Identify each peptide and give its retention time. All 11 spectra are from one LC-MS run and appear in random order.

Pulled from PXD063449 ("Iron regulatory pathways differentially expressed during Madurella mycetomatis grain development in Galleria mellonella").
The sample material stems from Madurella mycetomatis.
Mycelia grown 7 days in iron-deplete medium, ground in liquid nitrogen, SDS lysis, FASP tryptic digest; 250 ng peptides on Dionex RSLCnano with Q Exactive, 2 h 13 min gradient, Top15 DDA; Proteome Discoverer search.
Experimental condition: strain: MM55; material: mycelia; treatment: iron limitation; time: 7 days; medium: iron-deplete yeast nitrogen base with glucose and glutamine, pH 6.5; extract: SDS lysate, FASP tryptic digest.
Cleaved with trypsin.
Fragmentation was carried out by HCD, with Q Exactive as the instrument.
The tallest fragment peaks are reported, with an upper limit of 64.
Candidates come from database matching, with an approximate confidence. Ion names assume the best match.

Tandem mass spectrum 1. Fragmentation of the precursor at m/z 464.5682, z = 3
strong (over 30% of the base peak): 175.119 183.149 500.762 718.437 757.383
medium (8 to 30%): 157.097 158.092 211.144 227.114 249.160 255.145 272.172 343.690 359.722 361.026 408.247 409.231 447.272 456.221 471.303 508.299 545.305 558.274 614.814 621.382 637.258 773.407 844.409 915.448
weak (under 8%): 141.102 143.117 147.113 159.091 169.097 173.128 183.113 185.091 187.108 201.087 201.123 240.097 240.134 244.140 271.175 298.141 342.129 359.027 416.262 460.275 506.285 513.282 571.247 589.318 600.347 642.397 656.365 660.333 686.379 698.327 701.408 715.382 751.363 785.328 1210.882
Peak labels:
- y1-NH3, 158.092
- y1, 175.119
- a2, 249.160
- y2-NH3, 271.175
- internal PDE, 342.129
- y3, 416.262
- internal DSRP, 456.221
- y8²⁺, 500.762
- y4, 545.305
- y9²⁺, 558.274
- y10²⁺, 614.814
- y5, 660.333
- y6, 757.383
First choice: YLDSRPDEQLR
P(correct): 0.99
Eluted at 22.7 min

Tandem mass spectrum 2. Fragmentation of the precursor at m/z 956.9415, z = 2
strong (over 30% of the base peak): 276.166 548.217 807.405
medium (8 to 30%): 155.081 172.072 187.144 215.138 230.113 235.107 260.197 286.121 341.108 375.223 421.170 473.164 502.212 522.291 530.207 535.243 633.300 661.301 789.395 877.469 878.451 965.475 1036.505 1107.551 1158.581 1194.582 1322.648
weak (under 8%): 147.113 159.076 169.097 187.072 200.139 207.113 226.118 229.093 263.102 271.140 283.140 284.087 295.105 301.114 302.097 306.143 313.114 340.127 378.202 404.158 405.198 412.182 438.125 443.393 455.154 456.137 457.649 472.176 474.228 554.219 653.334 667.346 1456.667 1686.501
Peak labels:
- y1, 147.113
- internal APG, 226.118
- internal GNG, 229.093
- internal SAA, 230.113
- y2, 260.197
- b3, 271.140
- internal GED-H2O, 284.087
- internal PGM, 286.121
- internal NGE, 301.114
- internal GED, 302.097
- internal FSA, 306.143
- y3, 375.223
- internal DFSA, 421.170
- y4, 522.291
- internal PGMFD, 548.217
- b6-H2O, 554.219
- y5, 653.334
- internal PGMFDL, 661.301
- y7-H2O, 789.395
- y7, 807.405
- y8, 878.451
- y9, 965.475
- y10, 1036.505
- y11, 1107.551
- y12, 1194.582
- y14, 1456.667
First choice: VGNGEDFSAASAPGMFDLK
P(correct): 0.99
Eluted at 62.4 min

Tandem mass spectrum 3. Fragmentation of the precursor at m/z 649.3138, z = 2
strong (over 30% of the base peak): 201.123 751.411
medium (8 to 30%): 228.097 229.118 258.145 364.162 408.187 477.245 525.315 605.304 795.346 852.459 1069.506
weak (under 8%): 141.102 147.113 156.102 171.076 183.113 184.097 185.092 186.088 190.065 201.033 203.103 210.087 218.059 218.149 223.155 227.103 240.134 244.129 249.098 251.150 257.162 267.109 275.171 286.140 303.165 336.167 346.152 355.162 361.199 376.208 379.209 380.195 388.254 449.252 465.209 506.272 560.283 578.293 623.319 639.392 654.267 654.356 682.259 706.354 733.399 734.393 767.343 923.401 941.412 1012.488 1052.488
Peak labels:
- y1, 147.113
- internal GC[+57.0215]-CO, 190.065
- a2, 201.123
- internal GC[+57.0215], 218.059
- internal HL-CO, 223.155
- internal PE, 227.103
- b2, 229.118
- internal EH-H2O, 249.098
- internal HL, 251.150
- y2-H2O, 257.162
- a3, 258.145
- internal EH, 267.109
- y2, 275.171
- b3, 286.140
- internal PEH-H2O, 346.152
- internal PEH, 364.162
- y6²⁺, 376.208
- internal HLQ, 379.209
- internal EHL, 380.195
- y3, 388.254
- internal TPEH, 465.209
- internal PEHL, 477.245
- y4, 525.315
- internal PEHLQ, 605.304
- y5, 654.356
- y6-H2O, 733.399
- y6, 751.411
- y7, 852.459
- y8, 1012.488
- y9-NH3, 1052.488
- y9, 1069.506
First choice: DIGC[+57.0215]TPEHLQK
P(correct): 0.99
Eluted at 20.9 min

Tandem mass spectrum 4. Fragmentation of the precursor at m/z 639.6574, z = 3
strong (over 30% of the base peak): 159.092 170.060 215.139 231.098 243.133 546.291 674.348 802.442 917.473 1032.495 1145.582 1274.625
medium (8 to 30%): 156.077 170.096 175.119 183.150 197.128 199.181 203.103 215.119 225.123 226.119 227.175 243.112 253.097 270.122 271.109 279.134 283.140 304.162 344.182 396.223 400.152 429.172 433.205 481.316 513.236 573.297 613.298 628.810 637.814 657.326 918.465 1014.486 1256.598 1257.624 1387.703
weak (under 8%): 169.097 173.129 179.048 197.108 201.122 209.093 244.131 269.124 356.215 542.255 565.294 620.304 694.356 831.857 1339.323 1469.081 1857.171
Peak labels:
- Imm-W, 159.092
- y1, 175.119
- internal LI-CO, 199.181
- internal TE-CO, 203.103
- internal EL-CO, 215.139
- internal EL-H2O, 225.123
- internal LI, 227.175
- internal TE, 231.098
- internal EL, 243.133
- internal DK, 244.131
- b2-H2O, 270.122
- y2, 304.162
- internal TEL, 344.182
- y3, 433.205
- y4, 546.291
- y9²⁺, 573.297
- y10-H2O²⁺, 628.810
- y10²⁺, 637.814
- y5-NH3, 657.326
- y5, 674.348
- y11²⁺, 694.356
- y6, 802.442
- y7, 917.473
- y8-H2O, 1014.486
- y8, 1032.495
- y9, 1145.582
- y10, 1274.625
- y11, 1387.703
First choice: WTELIELDDKQLEER
P(correct): 0.99
Eluted at 55.6 min

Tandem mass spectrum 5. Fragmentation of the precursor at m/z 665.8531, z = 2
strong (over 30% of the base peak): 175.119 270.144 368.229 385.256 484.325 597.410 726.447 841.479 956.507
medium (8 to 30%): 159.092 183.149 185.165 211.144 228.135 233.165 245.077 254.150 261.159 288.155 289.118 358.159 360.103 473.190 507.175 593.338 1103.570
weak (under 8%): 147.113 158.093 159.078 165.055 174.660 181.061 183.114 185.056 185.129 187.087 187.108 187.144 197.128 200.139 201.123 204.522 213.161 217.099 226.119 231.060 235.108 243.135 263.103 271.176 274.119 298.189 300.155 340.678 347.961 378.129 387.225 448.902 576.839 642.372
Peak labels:
- y1-NH3, 158.093
- y1, 175.119
- internal PI-CO, 183.149
- internal IV-CO, 185.165
- internal VP, 197.128
- a3, 200.139
- internal PI, 211.144
- internal IV, 213.161
- b3, 228.135
- internal DD, 231.060
- internal LF-CO, 233.165
- internal FD-CO, 235.108
- internal EI, 243.135
- internal DE, 245.077
- internal LF, 261.159
- internal FD, 263.103
- y2-NH3, 271.176
- internal DEI, 358.159
- internal DDE, 360.103
- y3-NH3, 368.229
- internal FDD, 378.129
- y3, 385.256
- internal DDEI, 473.190
- y4, 484.325
- internal FDDE, 507.175
- y5, 597.410
- y6, 726.447
- y7, 841.479
- y8, 956.507
- y9, 1103.570
First choice: GGLFDDEIVPIR
P(correct): 0.99
Eluted at 67.9 min

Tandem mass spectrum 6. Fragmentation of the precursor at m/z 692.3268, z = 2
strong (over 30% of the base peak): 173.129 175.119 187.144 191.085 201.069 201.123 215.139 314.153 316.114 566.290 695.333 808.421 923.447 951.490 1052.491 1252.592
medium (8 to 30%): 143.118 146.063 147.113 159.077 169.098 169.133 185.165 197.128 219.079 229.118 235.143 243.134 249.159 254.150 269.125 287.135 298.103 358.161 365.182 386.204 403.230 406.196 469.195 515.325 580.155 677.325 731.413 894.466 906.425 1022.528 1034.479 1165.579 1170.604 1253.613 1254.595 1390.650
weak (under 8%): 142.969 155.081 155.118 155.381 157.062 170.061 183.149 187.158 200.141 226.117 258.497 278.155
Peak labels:
- internal SL-CO, 173.129
- y1, 175.119
- a2, 191.085
- b2-H2O, 201.069
- internal SL, 201.123
- internal LE-CO, 215.139
- b2, 219.079
- internal DL, 229.118
- internal LE, 243.134
- y2-NH3, 287.135
- b3-H2O, 314.153
- internal LED, 358.161
- y3-NH3, 386.204
- y3, 403.230
- internal LEY, 406.196
- y4, 566.290
- y5-H2O, 677.325
- y5, 695.333
- y6, 808.421
- y7-NH3, 906.425
- y7, 923.447
- y8-H2O, 1034.479
- y8, 1052.491
- y9, 1165.579
- y10, 1252.592
First choice: MSLEDLEYVER
P(correct): 0.99
Eluted at 59.6 min

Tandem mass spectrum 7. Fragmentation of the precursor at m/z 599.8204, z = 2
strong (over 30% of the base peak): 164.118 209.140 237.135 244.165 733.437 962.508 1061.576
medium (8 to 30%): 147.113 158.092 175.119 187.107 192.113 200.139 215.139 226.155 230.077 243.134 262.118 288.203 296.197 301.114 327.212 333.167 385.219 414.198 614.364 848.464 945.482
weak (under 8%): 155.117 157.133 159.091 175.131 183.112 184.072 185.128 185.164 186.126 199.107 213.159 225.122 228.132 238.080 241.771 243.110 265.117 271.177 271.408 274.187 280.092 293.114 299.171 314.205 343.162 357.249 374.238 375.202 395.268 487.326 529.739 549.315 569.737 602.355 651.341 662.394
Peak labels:
- internal AL-CO, 157.133
- y1-NH3, 158.092
- y1, 175.119
- internal AL, 185.128
- a2, 209.140
- internal ND, 230.077
- b2, 237.135
- internal FN, 262.118
- y2-NH3, 271.177
- y2, 288.203
- internal NDA, 301.114
- b3-H2O, 333.167
- internal LFN, 375.202
- y3-NH3, 385.219
- internal NDAL, 414.198
- y4, 549.315
- y5, 662.394
- y6, 733.437
- y7, 848.464
- y8-NH3, 945.482
- y8, 962.508
- y9, 1061.576
First choice: HVNDALFNLR
P(correct): 0.99
Eluted at 35.2 min

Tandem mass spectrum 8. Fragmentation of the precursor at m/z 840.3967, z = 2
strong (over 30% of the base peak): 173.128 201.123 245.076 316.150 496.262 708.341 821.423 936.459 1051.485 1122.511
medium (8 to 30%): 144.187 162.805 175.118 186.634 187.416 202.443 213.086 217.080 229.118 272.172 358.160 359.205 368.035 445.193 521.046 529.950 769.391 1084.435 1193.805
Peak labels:
- a2, 173.128
- y1, 175.118
- b2, 201.123
- internal PD, 213.086
- internal DE-CO, 217.080
- internal LD, 229.118
- internal DE, 245.076
- y2, 272.172
- b3, 316.150
- internal LDE, 358.160
- y3, 359.205
- b4, 445.193
- y4, 496.262
- y6, 708.341
- y7, 821.423
- y8, 936.459
- y9, 1051.485
- y10, 1122.511
First choice: SLDELADDLPDHSPR
P(correct): 0.99
Eluted at 44.1 min

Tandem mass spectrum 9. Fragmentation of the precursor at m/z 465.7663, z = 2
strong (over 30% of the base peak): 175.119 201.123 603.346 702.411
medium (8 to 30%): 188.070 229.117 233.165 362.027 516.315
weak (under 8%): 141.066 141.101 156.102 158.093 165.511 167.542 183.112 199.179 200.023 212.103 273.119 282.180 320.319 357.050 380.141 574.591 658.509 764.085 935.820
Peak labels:
- y1-NH3, 158.093
- y1, 175.119
- a2, 201.123
- b2, 229.117
- y2-NH3, 273.119
- y4, 516.315
- y5, 603.346
- y6, 702.411
First choice: DLVSLLDR
P(correct): 0.99
Eluted at 64.0 min

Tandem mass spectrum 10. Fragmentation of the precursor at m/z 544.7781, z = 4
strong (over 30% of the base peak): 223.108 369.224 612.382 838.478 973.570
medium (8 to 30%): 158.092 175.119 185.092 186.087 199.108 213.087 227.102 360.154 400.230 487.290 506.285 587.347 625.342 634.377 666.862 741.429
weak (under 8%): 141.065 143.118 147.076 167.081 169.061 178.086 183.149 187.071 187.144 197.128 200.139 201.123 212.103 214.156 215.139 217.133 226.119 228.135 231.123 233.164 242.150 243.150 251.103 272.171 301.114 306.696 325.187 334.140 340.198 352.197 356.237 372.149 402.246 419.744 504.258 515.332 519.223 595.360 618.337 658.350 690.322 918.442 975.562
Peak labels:
- a2, 158.092
- b2-NH3, 169.061
- y1, 175.119
- b2, 186.087
- y2, 272.171
- b3, 301.114
- internal DAF, 334.140
- internal PNK, 340.198
- y3-NH3, 352.197
- internal DPF, 360.154
- y3, 369.224
- b4, 372.149
- y8²⁺, 487.290
- y4, 506.285
- b5, 519.223
- y10²⁺, 618.337
- y5, 634.377
- y11-NH3²⁺, 658.350
- y11²⁺, 666.862
- y8, 973.570
First choice: NADAFIPDPFDPNKKHPPR
P(correct): 0.99
Eluted at 36.8 min

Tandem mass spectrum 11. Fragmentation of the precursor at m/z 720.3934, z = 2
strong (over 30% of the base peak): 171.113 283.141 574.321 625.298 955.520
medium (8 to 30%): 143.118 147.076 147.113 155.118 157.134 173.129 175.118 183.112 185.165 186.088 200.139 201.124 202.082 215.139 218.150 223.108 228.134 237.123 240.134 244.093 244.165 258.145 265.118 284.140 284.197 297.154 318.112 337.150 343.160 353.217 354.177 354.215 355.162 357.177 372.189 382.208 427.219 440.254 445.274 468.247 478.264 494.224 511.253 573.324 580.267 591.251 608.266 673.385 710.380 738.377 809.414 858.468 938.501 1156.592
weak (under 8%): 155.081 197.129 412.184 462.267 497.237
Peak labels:
- a2, 143.118
- y1, 147.113
- b2, 171.113
- y2-H2O, 200.139
- y2-NH3, 201.124
- y2, 218.150
- internal GLS-H2O, 240.134
- internal GLS, 258.145
- internal PGQ, 283.141
- b3, 284.197
- internal VEN, 343.160
- b4-H2O, 353.217
- internal QVE, 357.177
- internal GLSN, 372.189
- internal PGQV, 382.208
- y4, 445.274
- b5-NH3, 468.247
- y9²⁺, 478.264
- internal PGQVE, 511.253
- y5, 574.321
- internal PGQVEN, 625.298
- y6, 673.385
- y8, 858.468
- y9-NH3, 938.501
- y9, 955.520
- y11, 1156.592
First choice: LGLSNPGQVENIAK
P(correct): 0.99
Eluted at 39.1 min